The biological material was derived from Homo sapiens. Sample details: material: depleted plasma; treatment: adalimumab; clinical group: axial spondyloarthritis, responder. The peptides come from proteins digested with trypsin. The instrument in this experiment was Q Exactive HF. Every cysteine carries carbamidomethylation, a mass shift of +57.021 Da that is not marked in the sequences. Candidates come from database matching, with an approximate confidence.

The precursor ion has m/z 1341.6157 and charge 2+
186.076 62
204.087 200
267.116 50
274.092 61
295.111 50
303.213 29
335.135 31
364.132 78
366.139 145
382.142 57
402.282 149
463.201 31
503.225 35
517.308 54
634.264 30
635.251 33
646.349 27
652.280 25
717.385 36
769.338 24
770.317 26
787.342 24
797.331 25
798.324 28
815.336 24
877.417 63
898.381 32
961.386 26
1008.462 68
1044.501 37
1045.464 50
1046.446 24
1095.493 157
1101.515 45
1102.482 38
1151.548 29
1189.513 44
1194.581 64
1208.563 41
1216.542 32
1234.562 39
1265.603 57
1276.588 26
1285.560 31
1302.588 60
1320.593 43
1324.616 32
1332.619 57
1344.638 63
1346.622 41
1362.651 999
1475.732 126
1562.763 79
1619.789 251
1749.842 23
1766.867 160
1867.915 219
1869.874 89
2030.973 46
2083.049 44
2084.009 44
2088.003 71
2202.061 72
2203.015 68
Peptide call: MYSVNGYTFGSLPGLSMCAEDRVK
Estimated probability: 0.99
Modified residues: only the fixed ones; Chemical formula: C116H180N30O37S3; Intensity explained: 78%; Backbone bonds with an ion: 20 of 23; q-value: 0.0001; Source protein: Ceruloplasmin (CP, P00450); Residues: 259-282; Precursor neutral mass: 2681.217 Da; Stretches of unproven order: M1-Y2, R22-K24
Interpreted peaks: {"a2": 267.116, "b2": 295.111, "NGY internal": 335.135, "b3-H2O": 364.132, "b3": 382.142, "y3": 402.282, "b4-H2O": 463.201, "y4": 517.308, "b6-H2O": 634.264, "b6-NH3": 635.251, "y5": 646.349, "b6": 652.280, "y6": 717.385, "a7": 787.342, "b7-H2O": 797.331, "b7-NH3": 798.324, "b7": 815.336, "y7": 877.417, "b8-H2O": 898.381, "y8": 1008.462, "y19++": 1044.501, "b9-H2O": 1045.464, "b9-NH3": 1046.446, "y9": 1095.493, "y20++": 1101.515, "b10-H2O": 1102.482, "b11-H2O": 1189.513, "y22++": 1194.581, "y10": 1208.563, "y11": 1265.603, "b12-H2O": 1302.588, "b12": 1320.593, "parent-H2O++": 1332.619, "y12-H2O": 1344.638, "y12": 1362.651, "y13": 1475.732, "y14": 1562.763, "y15": 1619.789, "y16-NH3": 1749.842, "y16": 1766.867, "y17": 1867.915, "y18": 2030.973, "y19": 2088.003, "y20": 2202.061}